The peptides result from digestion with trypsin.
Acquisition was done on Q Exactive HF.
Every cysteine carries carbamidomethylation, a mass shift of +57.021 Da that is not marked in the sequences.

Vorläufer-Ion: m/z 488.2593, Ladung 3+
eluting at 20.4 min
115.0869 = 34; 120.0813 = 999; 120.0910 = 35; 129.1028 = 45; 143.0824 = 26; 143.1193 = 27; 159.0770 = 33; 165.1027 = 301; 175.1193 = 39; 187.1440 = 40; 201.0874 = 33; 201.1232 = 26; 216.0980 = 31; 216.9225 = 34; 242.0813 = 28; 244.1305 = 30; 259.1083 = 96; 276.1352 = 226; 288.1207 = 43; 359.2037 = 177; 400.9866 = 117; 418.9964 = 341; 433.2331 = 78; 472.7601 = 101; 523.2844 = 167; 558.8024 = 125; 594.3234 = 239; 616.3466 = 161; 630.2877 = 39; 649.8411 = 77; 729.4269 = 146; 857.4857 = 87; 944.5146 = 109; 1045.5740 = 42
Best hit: FQAATSQLEKPSR - near certain
PTMs: none; Calculated monoisotopic mass: 1461.7576 Da; Precursor error: -1.0 ppm; Share of listed intensity explained: 71%; Bonds covered: 9 of 12; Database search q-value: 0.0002; Neutral mass: 1461.756 Da; Residues the ladder does not order: F1-Q2, E9-K10, P11-S12
Explained peaks: internal AA-CO at 115.0869; imm F at 120.0813; internal AA at 143.0824; y1 at 175.1193; internal SQ at 216.0980; internal AAT at 244.1305; b2-NH3 at 259.1083; b2 at 276.1352; y3 at 359.2037; y8^2+ at 472.7601; y9^2+ at 523.2844; y10^2+ at 558.8024; y11^2+ at 594.3234; y5 at 616.3466; y12-NH3^2+ at 649.8411; y6 at 729.4269; y7 at 857.4857; y8 at 944.5146; y9 at 1045.5740